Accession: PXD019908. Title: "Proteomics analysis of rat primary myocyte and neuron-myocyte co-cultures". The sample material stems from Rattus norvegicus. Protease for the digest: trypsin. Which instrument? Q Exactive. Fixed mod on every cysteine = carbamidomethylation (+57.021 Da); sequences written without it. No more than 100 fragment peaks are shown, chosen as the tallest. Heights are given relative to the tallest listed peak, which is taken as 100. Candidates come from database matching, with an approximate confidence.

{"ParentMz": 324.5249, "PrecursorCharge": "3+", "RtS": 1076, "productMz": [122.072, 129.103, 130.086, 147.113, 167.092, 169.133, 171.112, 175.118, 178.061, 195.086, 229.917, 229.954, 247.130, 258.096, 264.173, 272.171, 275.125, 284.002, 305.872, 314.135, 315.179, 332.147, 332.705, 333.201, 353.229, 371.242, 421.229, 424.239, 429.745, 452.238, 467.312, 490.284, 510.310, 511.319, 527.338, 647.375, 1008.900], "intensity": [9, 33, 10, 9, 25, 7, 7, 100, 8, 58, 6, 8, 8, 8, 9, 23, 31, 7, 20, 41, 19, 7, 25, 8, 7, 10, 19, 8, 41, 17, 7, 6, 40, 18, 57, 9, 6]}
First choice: LGHHPVRR
Probability: 99%
Lower-ranked matches: -
Modifications: none
Chemical formula: C42H70N18O9
Theoretical neutral mass: 970.5573 Da
Mass error: -4.6 ppm
Matched intensity: 62%
Backbone bonds with an ion: 5 of 7
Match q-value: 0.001
Measured neutral mass: 970.553 Da
Stretches of unproven order: P5-R7
What each peak is: 167.092 is int(GH-CO); 171.112 is b2; 175.118 is y1; 195.086 is int(GH); 247.130 is int(HH-CO); 264.173 is y4(2+); 275.125 is int(HH); 332.147 is int(GHH); 332.705 is y5(2+); 353.229 is int(PVR); 421.229 is y7-NH3(2+); 429.745 is y7(2+); 490.284 is int(HPVR); 510.310 is y4-NH3; 527.338 is y4; 647.375 is y5-NH3